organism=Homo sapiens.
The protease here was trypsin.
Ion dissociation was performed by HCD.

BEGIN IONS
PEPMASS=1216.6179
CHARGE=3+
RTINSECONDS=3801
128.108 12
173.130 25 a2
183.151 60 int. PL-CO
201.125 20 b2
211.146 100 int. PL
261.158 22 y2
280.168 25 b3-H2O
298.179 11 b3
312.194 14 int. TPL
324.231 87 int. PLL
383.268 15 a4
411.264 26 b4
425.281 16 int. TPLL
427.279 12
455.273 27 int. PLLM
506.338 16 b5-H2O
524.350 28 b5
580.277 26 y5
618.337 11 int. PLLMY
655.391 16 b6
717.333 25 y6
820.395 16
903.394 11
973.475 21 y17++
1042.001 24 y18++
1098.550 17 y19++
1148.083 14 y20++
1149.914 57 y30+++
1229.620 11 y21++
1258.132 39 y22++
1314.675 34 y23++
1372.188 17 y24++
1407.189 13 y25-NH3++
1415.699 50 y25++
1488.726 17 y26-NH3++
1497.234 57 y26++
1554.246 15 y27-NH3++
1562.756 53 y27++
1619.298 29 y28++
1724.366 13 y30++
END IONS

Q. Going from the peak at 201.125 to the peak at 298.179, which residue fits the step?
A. The spacing comes out at 97.054. That corresponds to proline (P), residue mass 97.053.

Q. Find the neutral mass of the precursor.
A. Neutral mass = 3 × (m/z − 1.00728) = 3646.832 Da.

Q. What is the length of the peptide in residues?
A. Residues: 32.

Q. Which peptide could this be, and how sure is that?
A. {"VTPLLMYSDLGYVIHGRINVQFNNGEHGFDNK": "99%"}